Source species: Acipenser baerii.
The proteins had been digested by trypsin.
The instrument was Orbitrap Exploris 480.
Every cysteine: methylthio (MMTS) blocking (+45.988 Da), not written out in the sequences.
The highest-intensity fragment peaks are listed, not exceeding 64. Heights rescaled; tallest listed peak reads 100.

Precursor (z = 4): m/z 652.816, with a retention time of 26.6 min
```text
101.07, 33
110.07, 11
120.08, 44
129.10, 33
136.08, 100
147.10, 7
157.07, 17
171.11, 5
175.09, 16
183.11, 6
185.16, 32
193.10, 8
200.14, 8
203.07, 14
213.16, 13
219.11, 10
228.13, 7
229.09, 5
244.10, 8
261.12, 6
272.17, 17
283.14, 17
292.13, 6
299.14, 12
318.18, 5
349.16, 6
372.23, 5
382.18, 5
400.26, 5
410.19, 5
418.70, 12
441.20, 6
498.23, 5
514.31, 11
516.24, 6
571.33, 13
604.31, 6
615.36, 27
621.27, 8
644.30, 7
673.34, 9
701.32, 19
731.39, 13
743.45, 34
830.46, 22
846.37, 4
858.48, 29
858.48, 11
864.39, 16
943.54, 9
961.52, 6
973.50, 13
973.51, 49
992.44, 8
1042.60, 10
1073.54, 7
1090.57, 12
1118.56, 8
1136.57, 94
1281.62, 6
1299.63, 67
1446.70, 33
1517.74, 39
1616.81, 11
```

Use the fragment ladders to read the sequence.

Taking the precursor at m/z 652.816 with its charge of 4+, we get a neutral mass of 2607.235 Da.

Beginning at water plus a proton (19.018), read the y ions from the C-terminus:
y2 272.17: +253.15 = a gap (could be P + R, in either order)
y3 400.26: +128.09 = K
y4 514.31: +114.05 = N
y5 615.36: +101.05 = T
y6 743.45: +128.09 = K
y7 858.48: +115.03 = D
y8 973.51: +115.03 = D
y9 1136.57: +163.06 = Y
y10 1299.63: +163.06 = Y
y11 1446.70: +147.07 = F
y12 1517.74: +71.04 = A
y13 1616.81: +99.07 = V
Step from the last y ion to MH+: 991.43 = an unread stretch

From a start of one proton (1.007), the b ions read from the N-terminal end:
b2 203.07: +202.06 = a gap (could be A + M, or D + S, in either order)
b 516.24: +313.17 = an unread stretch
b 644.30: +128.06 = Q
b 701.32: +57.02 = G
b 864.39: +163.07 = Y
b 992.44: +128.05 = Q

Reading, N- to C-terminus: (202.06 Da)(313.17 Da)QGYQVAFYYDDKTNK(253.15 Da) (unresolved stretches are given as masses).

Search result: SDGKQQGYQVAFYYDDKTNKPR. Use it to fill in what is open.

202.06: SD, 202.059 by calculation
313.17: GKQ, 313.175 by calculation
253.15: PR, 253.154 by calculation
Total: 2607.235 Da calculated, 2607.235 Da from the precursor.

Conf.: 99%
Explained peaks: {"136.08": "immonium Y", "1136.57": "y9", "1299.63": "y10", "973.51": "y8", "120.08": "immonium F", "1517.74": "y12", "743.45": "y6", "101.07": "immonium Q", "1446.70": "y11", "858.48": "y7", "615.36": "y5", "701.32": "b7", "272.17": "y2", "864.39": "b8", "203.07": "b2", "514.31": "y4", "1616.81": "y13", "219.11": "internal AF", "992.44": "b9", "1118.56": "y9-H2O", "200.14": "internal QV-CO", "228.13": "internal QV", "644.30": "b6", "1281.62": "y10-H2O", "516.24": "b5", "292.13": "internal YQ", "372.23": "y6++", "400.26": "y3", "171.11": "internal VA", "318.18": "internal VAF", "382.18": "internal AFY", "498.23": "b5-H2O", "846.37": "b8-H2O"}